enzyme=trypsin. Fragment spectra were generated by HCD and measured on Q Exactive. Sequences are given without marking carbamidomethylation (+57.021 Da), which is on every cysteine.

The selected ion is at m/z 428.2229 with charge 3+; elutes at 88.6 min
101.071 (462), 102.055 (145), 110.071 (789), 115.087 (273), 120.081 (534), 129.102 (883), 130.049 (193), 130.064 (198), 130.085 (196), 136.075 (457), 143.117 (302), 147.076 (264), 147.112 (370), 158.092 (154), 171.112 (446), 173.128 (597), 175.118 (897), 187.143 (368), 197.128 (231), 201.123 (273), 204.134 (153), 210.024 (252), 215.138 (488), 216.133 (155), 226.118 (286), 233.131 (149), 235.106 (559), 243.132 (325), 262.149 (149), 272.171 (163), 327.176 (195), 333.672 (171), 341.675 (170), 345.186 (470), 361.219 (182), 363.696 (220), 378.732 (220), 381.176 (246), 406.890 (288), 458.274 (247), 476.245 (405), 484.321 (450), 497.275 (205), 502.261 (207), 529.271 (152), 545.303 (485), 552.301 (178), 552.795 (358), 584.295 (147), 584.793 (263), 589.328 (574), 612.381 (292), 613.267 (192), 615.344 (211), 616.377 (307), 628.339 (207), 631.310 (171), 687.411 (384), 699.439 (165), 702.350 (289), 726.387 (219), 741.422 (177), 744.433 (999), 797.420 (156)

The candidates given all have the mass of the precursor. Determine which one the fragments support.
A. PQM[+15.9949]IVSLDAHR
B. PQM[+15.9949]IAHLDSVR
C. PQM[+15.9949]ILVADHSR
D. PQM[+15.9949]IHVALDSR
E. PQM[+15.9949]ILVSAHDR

Answer: B

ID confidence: 99%
Marked peaks: {"175.12": "y1 +R", "361.22": "y3 +SV", "476.25": "y4 +D", "589.33": "y5 +L", "726.39": "y6 +H", "363.70": "y6^2+", "797.42": "y7 +A", "529.27": "y9^2+ +M[+15.9949]I", "226.12": "b2 +PQ", "158.09": "y1-17", "497.28": "y9-64^2+", "584.30": "y10-18^2+", "584.79": "y10-17^2+", "406.89": "parent-64^3+", "101.07": "imm Q", "110.07": "imm H"}